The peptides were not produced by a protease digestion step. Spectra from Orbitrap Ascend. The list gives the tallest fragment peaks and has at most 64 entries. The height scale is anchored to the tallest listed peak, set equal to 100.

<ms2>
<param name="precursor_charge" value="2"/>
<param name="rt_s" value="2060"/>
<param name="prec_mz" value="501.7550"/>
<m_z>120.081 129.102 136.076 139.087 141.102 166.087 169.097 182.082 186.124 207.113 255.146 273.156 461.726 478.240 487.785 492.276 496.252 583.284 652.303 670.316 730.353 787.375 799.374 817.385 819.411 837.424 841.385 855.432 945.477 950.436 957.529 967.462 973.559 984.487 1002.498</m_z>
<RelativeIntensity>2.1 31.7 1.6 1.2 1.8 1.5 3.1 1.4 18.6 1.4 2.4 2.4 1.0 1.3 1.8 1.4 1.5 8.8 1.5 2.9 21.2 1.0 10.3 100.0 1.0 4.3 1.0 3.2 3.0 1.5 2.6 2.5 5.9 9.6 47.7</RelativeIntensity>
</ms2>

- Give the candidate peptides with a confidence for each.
  GKSFSRSSF, 99%

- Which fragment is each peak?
  y1+ = 166.087, y4+ = 496.252, y5+ = 583.284, y6+ = 730.353, y7+ = 817.385, y8+ = 945.477, b2+ = 186.124, b3+ = 273.156, b8+ = 837.424, y4-H2O+ = 478.240, y7-H2O+ = 799.374, b2-NH3+ = 169.097, b3-H2O+ = 255.146, b8-H2O+ = 819.411, prec+ = 1002.498, Imm-F = 120.081

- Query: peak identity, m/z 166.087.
  The peak at m/z 166.087 is assigned to y1+, which represents the last residue (F), charge 1+.

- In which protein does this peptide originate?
  Zinc finger protein 189 (ZNF189, O75820), residues 182 to 190.

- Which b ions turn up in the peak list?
  b2, b3 and b8.

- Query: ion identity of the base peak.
  The peak at m/z 817.385 is y7+: the last 7 residues (SFSRSSF), charge 1+.